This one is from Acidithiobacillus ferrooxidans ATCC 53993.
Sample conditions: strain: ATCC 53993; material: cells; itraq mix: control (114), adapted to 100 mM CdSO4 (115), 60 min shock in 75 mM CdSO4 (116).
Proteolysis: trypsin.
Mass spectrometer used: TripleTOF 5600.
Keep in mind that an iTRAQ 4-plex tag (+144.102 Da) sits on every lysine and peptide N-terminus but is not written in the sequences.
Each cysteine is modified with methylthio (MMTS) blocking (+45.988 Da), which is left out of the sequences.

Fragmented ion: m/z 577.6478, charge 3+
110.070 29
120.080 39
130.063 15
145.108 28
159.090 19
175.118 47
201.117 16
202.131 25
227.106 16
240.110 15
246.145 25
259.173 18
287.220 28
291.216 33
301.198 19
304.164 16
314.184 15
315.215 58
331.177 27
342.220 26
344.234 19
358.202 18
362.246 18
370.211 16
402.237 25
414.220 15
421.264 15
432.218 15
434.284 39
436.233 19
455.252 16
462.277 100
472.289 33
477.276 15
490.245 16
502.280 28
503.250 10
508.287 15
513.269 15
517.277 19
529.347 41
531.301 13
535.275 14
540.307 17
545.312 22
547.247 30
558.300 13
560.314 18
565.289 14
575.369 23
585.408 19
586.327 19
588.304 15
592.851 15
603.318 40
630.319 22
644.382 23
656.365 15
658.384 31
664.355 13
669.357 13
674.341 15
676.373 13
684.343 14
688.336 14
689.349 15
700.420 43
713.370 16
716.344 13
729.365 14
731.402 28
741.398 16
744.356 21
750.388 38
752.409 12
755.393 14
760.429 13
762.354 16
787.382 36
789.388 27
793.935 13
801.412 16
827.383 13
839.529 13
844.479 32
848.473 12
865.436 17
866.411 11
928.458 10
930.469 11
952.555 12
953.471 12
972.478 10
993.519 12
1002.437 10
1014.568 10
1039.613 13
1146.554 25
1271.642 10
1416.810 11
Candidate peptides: {"GETDQSLRDLLAIR": 0.90}
Mods: only the fixed ones
Chemical formula: C70[13C]3H127N22[15N]O25
Mass error: -13.2 ppm
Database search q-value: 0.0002
From protein: Probable inorganic carbon transporter subunit DabA (dabA, B5ERS0)
Protein's organism: Acidithiobacillus ferrooxidans
What each peak is: 145.11 [cleaved tag] | 175.12 [y_1] | 202.13 [b_1] | 331.18 [b_2] | 342.22 [y_3-NH3] | 432.22 [b_3] | 547.25 [b_4] | 585.41 [y_5] | 592.85 [y_10^2+] | 630.32 [b_10^2+] | 713.37 [b_12-H2O^2+] | 762.35 [b_6] | 1039.61 [y_9-NH3] | 1146.55 [b_9]